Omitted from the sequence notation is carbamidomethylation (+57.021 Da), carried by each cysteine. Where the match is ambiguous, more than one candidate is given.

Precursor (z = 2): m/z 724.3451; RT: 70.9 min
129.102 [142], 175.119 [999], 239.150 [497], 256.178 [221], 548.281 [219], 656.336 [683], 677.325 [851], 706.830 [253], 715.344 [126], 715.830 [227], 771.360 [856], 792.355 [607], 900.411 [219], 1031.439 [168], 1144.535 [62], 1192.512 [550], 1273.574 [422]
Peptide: VRGEVDDEMIER - firm
Chemical formula: C58H98N18O23S | Mass error: -1.1 ppm | Share of listed intensity explained: 94% | Bond coverage: 7 of 11 | Protein: Pseudouridine synthase (rluB, A0A140FWP7) | Protein positions: 156-167 | Protein's organism: Pseudomonas putida | Neutral mass: 1446.676 Da
What each peak is:
129.102 [142] <?>, 175.119 [999] <y_1>, 239.150 [497] <b_2-NH3>, 256.178 [221] <b_2>, 548.281 [219] <y_4>, 656.336 [683] <b_6>, 677.325 [851] <y_5>, 706.830 [253] <?>, 715.344 [126] <prec-H2O^2+>, 715.830 [227] <prec-NH3^2+>, 771.360 [856] <b_7>, 792.355 [607] <y_6>, 900.411 [219] <b_8>, 1031.439 [168] <b_9>, 1144.535 [62] <b_10>, 1192.512 [550] <y_10>, 1273.574 [422] <b_11>

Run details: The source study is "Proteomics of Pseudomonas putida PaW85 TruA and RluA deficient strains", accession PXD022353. Organism: Pseudomonas putida KT2440. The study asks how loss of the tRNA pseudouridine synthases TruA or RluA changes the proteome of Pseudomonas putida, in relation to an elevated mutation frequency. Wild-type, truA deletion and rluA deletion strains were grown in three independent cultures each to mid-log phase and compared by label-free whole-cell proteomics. Cleaved with trypsin. Instrument = LTQ Orbitrap XL.